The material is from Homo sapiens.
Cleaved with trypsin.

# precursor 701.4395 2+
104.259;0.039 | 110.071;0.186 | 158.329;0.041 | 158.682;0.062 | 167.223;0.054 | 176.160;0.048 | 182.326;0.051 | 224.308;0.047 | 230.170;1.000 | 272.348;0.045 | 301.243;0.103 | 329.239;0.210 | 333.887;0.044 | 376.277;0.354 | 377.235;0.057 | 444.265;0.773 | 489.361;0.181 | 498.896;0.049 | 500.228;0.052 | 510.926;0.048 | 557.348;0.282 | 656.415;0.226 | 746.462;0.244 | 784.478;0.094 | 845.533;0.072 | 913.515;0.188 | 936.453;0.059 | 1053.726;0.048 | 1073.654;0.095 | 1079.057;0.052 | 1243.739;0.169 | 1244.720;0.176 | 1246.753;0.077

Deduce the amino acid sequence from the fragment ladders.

Since the precursor at m/z 701.4395 has charge 2+, its neutral mass is 1400.864 Da.

The y series is read from the C-terminus and starts from water plus a proton (19.018):
y1 376.277: +357.259 = K(+229.16)
y2 489.361: +113.084 = L/I
y4 746.462: +257.101 = a gap (could be A + W, or C(+57.02) + P, or E + Q, in either order)
y5 845.533: +99.071 = V
y7 1073.654: +228.121 = a gap (could be D + L/I, or E + V, in either order)
From the end of the y ladder to the whole peptide (MH+): 328.22 = V with the terminal +229.16

In the b series, reading runs from the N-terminus and begins at a proton (1.007):
b1 329.239: +328.232 = V with the terminal +229.16
b2 444.265: +115.026 = D
b3 557.348: +113.083 = L/I
b4 656.415: +99.067 = V
b5 784.478: +128.063 = Q
b6 913.515: +129.037 = E
From the final b ion to the whole peptide (MH+ minus water): 470.35 = a gap (could be K(+229.16) + L/I, in either order)

Match = (+229.16)-VDIVQELK(+229.16), mass (calc.) = 1400.864 Da. The steps do not tell L from I, so the letters chosen there are not shown by the ladders.

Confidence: near certain, 99%
Peak identities:
- 376.277: y1
- 489.361: y2
- 746.462: y4
- 845.533: y5
- 1073.654: y7
- 329.239: b1
- 444.265: b2
- 557.348: b3
- 656.415: b4
- 784.478: b5
- 913.515: b6
- 301.243: a1
- 230.170: cleaved tag